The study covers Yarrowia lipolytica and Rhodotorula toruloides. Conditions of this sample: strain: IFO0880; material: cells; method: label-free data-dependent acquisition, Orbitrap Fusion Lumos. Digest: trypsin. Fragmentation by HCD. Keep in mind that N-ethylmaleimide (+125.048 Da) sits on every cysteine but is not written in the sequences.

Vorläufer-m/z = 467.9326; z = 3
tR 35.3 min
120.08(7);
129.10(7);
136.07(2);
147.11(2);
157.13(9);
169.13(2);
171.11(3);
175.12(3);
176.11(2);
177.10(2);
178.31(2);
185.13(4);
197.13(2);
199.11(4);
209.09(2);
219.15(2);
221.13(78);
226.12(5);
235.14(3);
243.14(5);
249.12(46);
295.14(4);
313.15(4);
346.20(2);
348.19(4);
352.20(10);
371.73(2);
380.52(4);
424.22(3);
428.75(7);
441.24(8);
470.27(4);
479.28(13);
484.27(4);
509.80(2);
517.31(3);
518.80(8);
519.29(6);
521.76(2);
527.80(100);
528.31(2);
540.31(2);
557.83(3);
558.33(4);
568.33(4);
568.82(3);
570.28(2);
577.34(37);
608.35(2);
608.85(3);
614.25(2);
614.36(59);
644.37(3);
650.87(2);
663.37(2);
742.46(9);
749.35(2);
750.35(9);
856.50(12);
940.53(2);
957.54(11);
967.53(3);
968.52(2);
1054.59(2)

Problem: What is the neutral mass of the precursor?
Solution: The value is 1400.776 Da, the product of (m/z − 1.00728) and 3.

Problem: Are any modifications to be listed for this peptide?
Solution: No.

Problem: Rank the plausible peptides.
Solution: TFVPTNKPTIQR
ID confidence: 0.99

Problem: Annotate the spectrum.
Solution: 175.12 -> y1, 517.31 -> y4, 614.36 -> y5, 742.46 -> y6, 371.73 -> y6^2, 856.50 -> y7, 428.75 -> y7^2, 957.54 -> y8, 479.28 -> y8^2, 1054.59 -> y9, 527.80 -> y9^2, 352.20 -> y9^3, 577.34 -> y10^2, 650.87 -> y11^2, 249.12 -> b2, 348.19 -> b3, 940.53 -> y8-NH3, 470.27 -> y8-H2O^2, 518.80 -> y9-H2O^2, 519.29 -> y9-NH3^2, 568.33 -> y10-H2O^2, 568.82 -> y10-NH3^2, 968.52 -> b9-H2O, 221.13 -> a2, 169.13 -> int VP-CO, 171.11 -> int PT-CO, 197.13 -> int VP, 199.11 -> int PT, 243.14 -> int NK, 295.14 -> int PTN-H2O, 313.15 -> int PTN, 441.24 -> int PTNK, 120.08 -> immonium F